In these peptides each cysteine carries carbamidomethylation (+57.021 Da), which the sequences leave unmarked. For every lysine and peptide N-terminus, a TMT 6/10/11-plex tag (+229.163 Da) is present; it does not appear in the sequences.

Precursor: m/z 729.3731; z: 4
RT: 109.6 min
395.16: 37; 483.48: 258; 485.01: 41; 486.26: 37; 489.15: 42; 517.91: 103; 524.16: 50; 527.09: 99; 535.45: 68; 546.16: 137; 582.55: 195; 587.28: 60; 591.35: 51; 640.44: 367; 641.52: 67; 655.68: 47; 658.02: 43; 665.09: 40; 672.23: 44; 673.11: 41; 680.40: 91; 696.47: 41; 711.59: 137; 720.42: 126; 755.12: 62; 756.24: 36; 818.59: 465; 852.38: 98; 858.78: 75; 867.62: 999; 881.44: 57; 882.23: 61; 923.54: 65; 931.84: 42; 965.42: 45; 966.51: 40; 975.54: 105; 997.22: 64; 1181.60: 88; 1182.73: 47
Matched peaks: b7++ 483.48, y9-H3PO4++ 486.26, b3 or b8++ 527.09, y5 587.28, b4 640.44, b4 M+1 641.52, y12-H3PO4++ 655.68, y7 755.12, y7 M+1 756.24, b13++ or y14++ 818.59, b6 852.38, y15++ 867.62, y16++ 931.84, b7 965.42, y17++ 975.54, b16++ 997.22, b9 or y11-H3PO4 1181.60
Call: AILLPDLSEPNNEPLFS[Phospho]PASEVPR
ID confidence: fairly high
Molecular formula: C125[13C]4H206N30[15N]O43P; Precursor error: -3.3 ppm; Share of listed intensity explained: 64%; Bonds covered: 8 of 23; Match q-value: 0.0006; Species: Homo sapiens; Neutral mass: 2913.463 Da; Order not shown by the fragments: A1-L4, P5-D6, P10-F16, P18-A19, S20-R24

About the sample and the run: The sample material stems from Homo sapiens. Sample conditions: strain: HEK293T; material: cells; extract: phosphopeptide enrichment (Fe-NTA); fraction: 6. Protein cleavage by trypsin. The fragmentation method was CID, and the measurements were made on Orbitrap Fusion Lumos. Fragment masses are of low resolution, good to about 0.5 m/z.